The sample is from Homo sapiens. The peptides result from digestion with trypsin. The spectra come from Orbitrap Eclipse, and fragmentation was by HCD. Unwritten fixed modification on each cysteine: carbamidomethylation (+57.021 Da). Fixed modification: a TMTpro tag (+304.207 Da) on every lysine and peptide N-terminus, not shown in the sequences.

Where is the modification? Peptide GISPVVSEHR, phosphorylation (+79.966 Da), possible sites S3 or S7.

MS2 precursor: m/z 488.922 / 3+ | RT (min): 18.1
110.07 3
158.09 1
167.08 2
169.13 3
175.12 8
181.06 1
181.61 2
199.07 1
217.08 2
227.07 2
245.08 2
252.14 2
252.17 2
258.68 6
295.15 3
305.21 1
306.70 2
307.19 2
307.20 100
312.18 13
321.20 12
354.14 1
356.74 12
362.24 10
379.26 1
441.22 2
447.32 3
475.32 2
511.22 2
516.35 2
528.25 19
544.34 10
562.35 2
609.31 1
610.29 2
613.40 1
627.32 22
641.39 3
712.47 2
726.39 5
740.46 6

Modification site S3, peptide GIS[+79.9663]PVVSEHR. ion(s): y4 at 528.25, y5 at 627.32 and y6 at 726.39 | fits: S3 | does not fit: S7.

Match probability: 0.99
Fragment annotation:
175.12 → y1
312.18 → y2
441.22 → y3
528.25 → y4
627.32 → y5
726.39 → y6
362.24 → b1
475.32 → b2
158.09 → y1-NH3
295.15 → y2-NH3
511.22 → y4-NH3
609.31 → y5-H2O
610.29 → y5-NH3
544.34 → b3-H3PO4
641.39 → b4-H3PO4
740.46 → b5-H3PO4
447.32 → a2
199.07 → int. SE-H2O
217.08 → int. SE
354.14 → int. SEH
110.07 → immonium H
305.21 → tag ion